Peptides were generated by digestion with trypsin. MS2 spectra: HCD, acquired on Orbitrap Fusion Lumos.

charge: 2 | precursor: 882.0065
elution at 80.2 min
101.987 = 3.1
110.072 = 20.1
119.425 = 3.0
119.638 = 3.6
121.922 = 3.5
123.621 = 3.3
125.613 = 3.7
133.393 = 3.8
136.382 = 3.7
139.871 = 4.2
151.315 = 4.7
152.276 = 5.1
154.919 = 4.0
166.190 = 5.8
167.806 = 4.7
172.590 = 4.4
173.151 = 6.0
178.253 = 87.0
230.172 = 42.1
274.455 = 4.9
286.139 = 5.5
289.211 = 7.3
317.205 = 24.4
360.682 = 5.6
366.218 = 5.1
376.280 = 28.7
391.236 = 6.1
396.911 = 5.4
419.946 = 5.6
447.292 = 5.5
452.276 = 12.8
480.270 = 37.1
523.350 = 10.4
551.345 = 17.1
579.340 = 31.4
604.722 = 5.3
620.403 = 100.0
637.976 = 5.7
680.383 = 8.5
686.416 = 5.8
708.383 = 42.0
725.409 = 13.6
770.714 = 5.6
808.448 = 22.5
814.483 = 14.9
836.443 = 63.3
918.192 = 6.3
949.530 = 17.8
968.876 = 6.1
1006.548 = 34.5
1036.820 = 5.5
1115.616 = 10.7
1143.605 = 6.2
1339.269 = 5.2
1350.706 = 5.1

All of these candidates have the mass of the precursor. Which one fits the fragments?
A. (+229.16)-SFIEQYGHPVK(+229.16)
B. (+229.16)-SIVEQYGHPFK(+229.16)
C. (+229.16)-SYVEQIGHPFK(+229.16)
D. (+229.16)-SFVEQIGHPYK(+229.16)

Option C.

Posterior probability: 0.99
Annotated peaks: y1 376.280, y2 523.350, y3 620.403, y5 814.483, b1 317.205, b2 480.270, b3 579.340, b4 708.383, b5 836.443, b6 949.530, b7 1006.548, b8 1143.605, a1 289.211, a2 452.276, a3 551.345, a4 680.383, a5 808.448, a8 1115.616, imm. H 110.072, whole tag 230.172